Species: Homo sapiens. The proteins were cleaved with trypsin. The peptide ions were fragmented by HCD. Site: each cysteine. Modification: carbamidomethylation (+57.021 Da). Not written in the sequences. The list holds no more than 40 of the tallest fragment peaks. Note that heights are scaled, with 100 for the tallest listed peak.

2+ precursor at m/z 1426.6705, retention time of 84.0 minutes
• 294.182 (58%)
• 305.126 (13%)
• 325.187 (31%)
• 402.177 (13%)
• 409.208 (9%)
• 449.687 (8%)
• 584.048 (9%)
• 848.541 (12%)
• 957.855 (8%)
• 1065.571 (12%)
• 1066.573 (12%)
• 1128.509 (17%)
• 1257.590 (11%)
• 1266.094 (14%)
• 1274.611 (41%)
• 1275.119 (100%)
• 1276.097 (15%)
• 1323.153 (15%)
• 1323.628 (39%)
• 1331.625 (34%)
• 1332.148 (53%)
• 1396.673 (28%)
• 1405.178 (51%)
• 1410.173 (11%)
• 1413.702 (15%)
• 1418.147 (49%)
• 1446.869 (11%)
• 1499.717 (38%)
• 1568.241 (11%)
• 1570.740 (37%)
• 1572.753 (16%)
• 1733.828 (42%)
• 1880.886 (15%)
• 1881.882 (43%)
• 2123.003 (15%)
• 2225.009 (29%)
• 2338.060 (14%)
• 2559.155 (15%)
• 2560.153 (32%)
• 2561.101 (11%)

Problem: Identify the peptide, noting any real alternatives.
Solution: [+43.0058]-FNPLNTNQFYASSMEGTTRLQDFK
Confidence: very strong, 99%

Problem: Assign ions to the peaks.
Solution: y2 (294.182); b2 (305.126); int(NPL) (325.187); b3 (402.177); y3 (409.208); y9 (1065.571); y9 13C (1066.573); y22-NH3 2+ (1266.094); y22 2+ (1274.611); y22 2+ 13C (1275.119); y23 2+ (1331.625); precursor-NH3 2+ (1418.147); y13 (1499.717); y14 (1570.740); y15 (1733.828); y16 (1880.886); y18 (2123.003); y20 (2338.060); b22 (2559.155); b22 13C (2560.153)